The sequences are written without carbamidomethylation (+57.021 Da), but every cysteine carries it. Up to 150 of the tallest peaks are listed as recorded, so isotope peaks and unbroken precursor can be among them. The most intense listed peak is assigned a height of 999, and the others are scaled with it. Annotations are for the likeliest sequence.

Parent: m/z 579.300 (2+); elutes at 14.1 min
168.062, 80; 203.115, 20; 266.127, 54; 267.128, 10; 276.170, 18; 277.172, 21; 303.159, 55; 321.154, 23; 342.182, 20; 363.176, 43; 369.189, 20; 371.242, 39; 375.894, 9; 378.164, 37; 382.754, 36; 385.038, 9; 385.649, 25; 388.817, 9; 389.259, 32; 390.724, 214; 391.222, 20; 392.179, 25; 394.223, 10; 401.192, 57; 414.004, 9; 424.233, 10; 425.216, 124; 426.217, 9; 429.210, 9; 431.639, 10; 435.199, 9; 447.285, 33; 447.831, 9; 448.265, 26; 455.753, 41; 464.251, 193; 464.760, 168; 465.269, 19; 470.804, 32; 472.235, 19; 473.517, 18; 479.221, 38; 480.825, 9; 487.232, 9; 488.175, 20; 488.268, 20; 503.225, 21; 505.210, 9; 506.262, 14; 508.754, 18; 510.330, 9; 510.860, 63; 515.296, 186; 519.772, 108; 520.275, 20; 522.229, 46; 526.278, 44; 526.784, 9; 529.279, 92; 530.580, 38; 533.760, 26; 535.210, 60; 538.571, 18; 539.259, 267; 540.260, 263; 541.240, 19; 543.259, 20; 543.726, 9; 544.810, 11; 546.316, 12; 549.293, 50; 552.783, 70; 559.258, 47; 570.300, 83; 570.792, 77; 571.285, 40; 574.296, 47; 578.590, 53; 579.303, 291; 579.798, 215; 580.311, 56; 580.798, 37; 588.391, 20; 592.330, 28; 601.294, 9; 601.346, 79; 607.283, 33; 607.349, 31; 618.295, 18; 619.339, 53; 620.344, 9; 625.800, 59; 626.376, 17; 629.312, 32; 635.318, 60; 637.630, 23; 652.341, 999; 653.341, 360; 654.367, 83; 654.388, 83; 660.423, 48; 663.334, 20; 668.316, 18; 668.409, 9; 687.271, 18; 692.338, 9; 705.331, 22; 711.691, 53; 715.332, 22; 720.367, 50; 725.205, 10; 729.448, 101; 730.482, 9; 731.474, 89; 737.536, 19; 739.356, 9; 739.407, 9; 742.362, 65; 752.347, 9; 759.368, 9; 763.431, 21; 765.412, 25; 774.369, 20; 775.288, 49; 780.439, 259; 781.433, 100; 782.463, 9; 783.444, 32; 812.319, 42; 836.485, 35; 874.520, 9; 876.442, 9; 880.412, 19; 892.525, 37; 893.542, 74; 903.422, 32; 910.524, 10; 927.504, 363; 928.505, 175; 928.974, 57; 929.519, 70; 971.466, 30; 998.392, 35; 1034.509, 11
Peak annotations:
425.216 → y3 +SYR
539.259 → y4 +N
652.341 → y5 +L
780.439 → y6 +K
390.724 → y6^2+
927.504 → y7 +F
464.251 → y7^2+
378.164 → b3 +TEF
506.262 → b4 +K
619.339 → b5 +L
321.154 → y2-NH3
522.229 → y4-NH3
635.318 → y5-NH3
519.772 → y8-H2O^2+
601.346 → b5-H2O
570.300 → precursor-H2O^2+
570.792 → precursor-NH3^2+
579.303 → precursor^2+
276.170 → int. FK
426.217 → y3 iso1
520.275 → y8-H2O^2+ iso1
620.344 → b5 iso1
653.341 → y5 iso1
928.505 → y7 iso1
Candidate: TEFKLNSYR (almost certain, 99%)
Calculated monoisotopic mass: 1156.5877 Da
Bonds covered: 5 of 8
Neutral mass: 1156.585 Da
Stretches of unproven order: T1-E2, S7-R9

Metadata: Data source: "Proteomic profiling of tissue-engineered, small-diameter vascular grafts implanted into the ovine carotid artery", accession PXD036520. Taxonomy: Ovis aries. Protease for the digest: trypsin. The measurements were made on timsTOF Pro.